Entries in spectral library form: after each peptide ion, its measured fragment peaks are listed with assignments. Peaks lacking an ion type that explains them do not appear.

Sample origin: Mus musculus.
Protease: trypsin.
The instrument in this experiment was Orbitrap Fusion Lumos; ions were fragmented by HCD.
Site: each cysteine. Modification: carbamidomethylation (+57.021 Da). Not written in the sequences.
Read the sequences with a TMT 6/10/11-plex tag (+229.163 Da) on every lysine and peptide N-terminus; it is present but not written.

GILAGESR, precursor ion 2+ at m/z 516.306
158.092/21 y1-NH3
175.119/39 y1
230.170/64 intact tag
372.281/24 a2
400.276/86 b2
431.188/8 y4-NH3
448.215/5 y4
485.365/10 a3
507.301/9 precursor-H2O++
513.360/100 b3
519.252/12 y5
556.402/7 a4
584.397/81 b4
632.336/20 y6
641.418/9 b5
857.490/5 b7
Confidence in the match: very likely

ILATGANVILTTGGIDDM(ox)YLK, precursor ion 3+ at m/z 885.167
186.087/3 AN internal
215.139/2 LT internal
216.098/2 TGG internal
230.170/22 intact tag
243.109/4 GAN internal
315.259/5 a1
343.254/11 b1
344.156/3 TGAN internal
376.276/41 y1
378.096/2 DDM(ox) internal
456.338/12 b2
489.360/22 y2
527.375/17 b3
628.423/15 b4
652.423/15 y3
667.434/2 b5-H2O
685.444/30 b5
728.487/2 a6
735.460/16 y4-CH4SO
756.481/39 b6
799.458/4 y4
842.529/7 a7
850.486/11 y5-CH4SO
870.524/100 b7
914.485/4 y5
941.597/8 a8
965.513/17 y6-CH4SO
969.592/51 b8
1029.511/7 y6
1078.597/5 y7-CH4SO
1082.676/19 b9
1135.617/8 y8-CH4SO
1142.592/2 y7
1192.640/14 y9-CH4SO
1195.759/5 b10
1196.764/6 b10 13C
1256.637/5 y9
1293.687/8 y10-CH4SO
1357.679/2 y10
1394.735/7 y11-CH4SO
1507.818/4 y12-CH4SO
1508.822/6 y12-CH4SO 13C
Confidence in the match: near certain

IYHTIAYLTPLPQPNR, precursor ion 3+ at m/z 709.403
136.076/9 immonium Y
175.119/5 y1
183.149/6 PL-CO internal
211.144/4 PL internal
212.103/4 PN internal
215.139/4 TI internal
226.118/10 PQ internal
230.170/11 intact tag
306.167/4 y5++
308.195/12 PLP internal
315.259/4 a1
322.192/31 b3++
343.254/10 b1
363.711/48 b4-H2O++
369.188/22 y3-NH3
372.716/65 b4++
386.215/14 y3
420.253/18 b5-H2O++
429.258/18 b5++
455.771/11 b6-H2O++
464.776/55 b6++
506.318/37 b2
546.308/4 b7++
594.300/13 y5-NH3
611.326/48 y5
615.382/6 a3
643.377/25 b3
724.410/8 y6
726.414/9 b4-H2O
744.424/21 b4
804.437/6 y7-NH3
821.463/100 y7
839.498/4 b5-H2O
857.508/10 b5
922.510/30 y8
928.545/17 b6
1035.594/19 y9
1063.613/4 a7
1091.608/8 b7
1198.657/14 y10
1269.695/22 y11
Confidence in the match: near certain

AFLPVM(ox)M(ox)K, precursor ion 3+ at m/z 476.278
120.081/2 immonium F
169.134/5 PV-CO internal
197.128/2 PV internal
230.161/1 y2-CH4SO++
230.170/15 intact tag
262.158/1 y2++
273.213/6 a1
301.207/19 b1
344.164/1 PVM(ox) internal
376.276/19 y1
420.281/12 a2
448.276/66 b2
459.313/21 y2-CH4SO
523.312/8 y2
533.365/16 a3
561.360/100 b3
606.348/18 y3-CH4SO
658.413/4 b4
670.347/3 y3
705.417/3 y4-CH4SO
729.486/3 a5
757.481/8 b5
Confidence in the match: near certain